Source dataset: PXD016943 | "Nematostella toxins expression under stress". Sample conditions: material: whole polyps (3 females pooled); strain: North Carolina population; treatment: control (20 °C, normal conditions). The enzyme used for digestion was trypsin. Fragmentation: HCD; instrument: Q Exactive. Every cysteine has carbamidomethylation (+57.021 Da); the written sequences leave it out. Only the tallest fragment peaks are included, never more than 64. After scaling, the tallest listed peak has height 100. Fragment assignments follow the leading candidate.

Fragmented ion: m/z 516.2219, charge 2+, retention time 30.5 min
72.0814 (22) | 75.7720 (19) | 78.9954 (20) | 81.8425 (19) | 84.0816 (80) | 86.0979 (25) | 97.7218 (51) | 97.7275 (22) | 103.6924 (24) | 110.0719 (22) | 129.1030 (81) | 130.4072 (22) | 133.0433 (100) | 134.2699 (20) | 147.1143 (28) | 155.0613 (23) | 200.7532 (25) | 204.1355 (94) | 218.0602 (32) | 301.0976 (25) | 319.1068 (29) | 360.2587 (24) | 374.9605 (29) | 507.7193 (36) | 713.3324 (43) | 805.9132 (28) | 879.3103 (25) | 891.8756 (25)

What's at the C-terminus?
Lysine, K.

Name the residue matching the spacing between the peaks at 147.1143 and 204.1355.
gap=57.0212; residue=glycine (G); residue mass=57.0215

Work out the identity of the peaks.
* 84.0816 = immonium K-NH3
* 129.1030 = y1-H2O
* 133.0433 = a1
* 147.1143 = y1
* 204.1355 = y2
* 218.0602 = b2
* 301.0976 = b3-H2O
* 319.1068 = b3
* 713.3324 = y6

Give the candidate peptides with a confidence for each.
* CGTCTTFGK (0.98)

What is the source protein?
cathepsin X (NEMVEDRAFT_v1g117697, A7SGN5), residues 119 to 127.

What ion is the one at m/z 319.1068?
For m/z 319.1068, the assignment is b3: the first 3 residues (CGT), charge 1+.